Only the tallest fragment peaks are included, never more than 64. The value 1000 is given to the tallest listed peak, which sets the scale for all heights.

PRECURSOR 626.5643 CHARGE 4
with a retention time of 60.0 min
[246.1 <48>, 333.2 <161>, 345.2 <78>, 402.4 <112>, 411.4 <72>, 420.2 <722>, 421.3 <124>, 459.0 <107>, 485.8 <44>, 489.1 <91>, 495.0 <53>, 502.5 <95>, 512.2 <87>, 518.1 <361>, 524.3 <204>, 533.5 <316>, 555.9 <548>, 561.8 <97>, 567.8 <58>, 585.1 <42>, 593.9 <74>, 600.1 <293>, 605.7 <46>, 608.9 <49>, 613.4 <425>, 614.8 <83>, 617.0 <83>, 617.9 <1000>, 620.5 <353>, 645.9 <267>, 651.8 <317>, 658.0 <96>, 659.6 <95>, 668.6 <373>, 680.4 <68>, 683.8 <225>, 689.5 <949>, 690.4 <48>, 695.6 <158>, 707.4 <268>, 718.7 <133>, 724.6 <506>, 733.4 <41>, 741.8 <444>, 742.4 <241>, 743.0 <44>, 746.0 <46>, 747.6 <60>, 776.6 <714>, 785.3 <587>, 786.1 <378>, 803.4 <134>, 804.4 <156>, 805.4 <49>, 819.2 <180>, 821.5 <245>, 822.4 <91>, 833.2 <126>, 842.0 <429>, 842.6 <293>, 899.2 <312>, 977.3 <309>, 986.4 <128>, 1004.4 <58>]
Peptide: (tmtpro)-GVSGDREENSFSLNSSISSAR, probability 99%
Formula: C96[13C]7H168N30[15N]2O40 | Theoretical neutral mass: 2502.2271 Da | Precursor error: +0.4 ppm | Matched intensity: 42% | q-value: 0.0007 | Protein: Microtubule-associated protein 2 (Map2, P20357) | Location: 1558-1578
Fragment ions: 246.1 is y2+, 333.2 is y3+, 411.4 is y8++, 420.2 is y4+, 421.3 is y4+ 13C, 502.5 is y10-H2O++, 533.5 is y5+, 567.8 is b8++, 585.1 is y11++, 620.5 is y6+, 659.6 is b10-H2O++, 668.6 is b10++, 707.4 is y7+, 741.8 is b11++, 776.6 is b12-H2O++, 785.3 is b12++, 803.4 is y8-H2O+, 804.4 is y8-NH3+, 821.5 is y8+, 822.4 is y8+ 13C, 833.2 is b13-H2O++, 842.0 is b13++, 899.2 is b14++, 986.4 is b16++

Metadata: Species of origin: Mus musculus. Sample conditions: material: retina; mixed conditions: nine mouse strains at 4, 12 and 18 months, both sexes, plus pooled carrier channel. The peptides result from digestion with trypsin. Spectra from Orbitrap Eclipse, fragmentation method CID. Fragments were measured at unit resolution, so match them within 0.5 m/z.